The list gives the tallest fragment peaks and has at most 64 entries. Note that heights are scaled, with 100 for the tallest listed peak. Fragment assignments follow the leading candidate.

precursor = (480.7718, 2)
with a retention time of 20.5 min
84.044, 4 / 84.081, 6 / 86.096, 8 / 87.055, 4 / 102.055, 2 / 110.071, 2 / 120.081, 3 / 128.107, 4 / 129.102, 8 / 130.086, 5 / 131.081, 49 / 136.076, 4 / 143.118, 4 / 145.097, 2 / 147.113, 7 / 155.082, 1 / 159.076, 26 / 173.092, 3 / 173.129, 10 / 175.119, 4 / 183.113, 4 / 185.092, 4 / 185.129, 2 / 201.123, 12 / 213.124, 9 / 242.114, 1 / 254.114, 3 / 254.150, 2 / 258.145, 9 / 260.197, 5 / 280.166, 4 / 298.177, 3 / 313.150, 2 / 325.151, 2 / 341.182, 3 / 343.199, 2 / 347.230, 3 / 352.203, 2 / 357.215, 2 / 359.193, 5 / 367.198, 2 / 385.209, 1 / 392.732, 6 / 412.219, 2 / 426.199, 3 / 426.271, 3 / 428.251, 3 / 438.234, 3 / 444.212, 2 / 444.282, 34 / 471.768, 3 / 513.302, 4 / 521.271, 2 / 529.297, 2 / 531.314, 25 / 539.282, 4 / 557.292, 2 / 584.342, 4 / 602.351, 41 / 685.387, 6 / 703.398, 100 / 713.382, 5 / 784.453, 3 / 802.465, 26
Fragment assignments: y1 at 147.113; y2 at 260.197; y3 at 347.230; y4 at 444.282; y5 at 531.314; y6 at 602.351; y7 at 703.398; y7^2 at 352.203; y8 at 802.465; b2 at 159.076; b3 at 258.145; b4 at 359.193; y1-H2O at 129.102; y1-NH3 at 130.086; y4-H2O at 426.271; y5-H2O at 513.302; y6-H2O at 584.342; y7-H2O at 685.387; y7-H2O^2 at 343.199; y8-H2O at 784.453; y8-H2O^2 at 392.732; y9-H2O^2 at 428.251; b4-H2O at 341.182; b5-H2O at 412.219; a2 at 131.081; prec-H2O^2 at 471.768; internal TA-CO at 145.097; internal TA-H2O at 155.082; internal TA at 173.092; internal VT-CO at 173.129; internal VT-H2O at 183.113; internal SP at 185.092; internal VT at 201.123; internal PSI-H2O at 280.166; internal PSI at 298.177; internal SPSI at 385.209; K-NH3 immonium at 84.081; L/I immonium at 86.096
Proposed peptides:
1. SAVTASPSIK [99%]
PTMs: none | Chemical formula: C41H73N11O15 | Calculated monoisotopic mass: 959.5288 Da | Precursor mass error: +0.3 ppm | Bond coverage: 8 of 9 | From protein: Uncharacterized protein (KIW84_055685, A0A9D4WZ95) | Taxon: Pisum sativum

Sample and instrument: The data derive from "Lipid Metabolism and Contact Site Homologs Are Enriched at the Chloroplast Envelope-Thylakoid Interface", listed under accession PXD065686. Sample species: Lathyrus oleraceus. Experimental condition: material: chloroplast membrane fraction; extract: sucrose gradient membrane fraction, in-gel tryptic digest. Enzyme used for proteolysis: trypsin. Mass spectrometer used: Orbitrap Eclipse.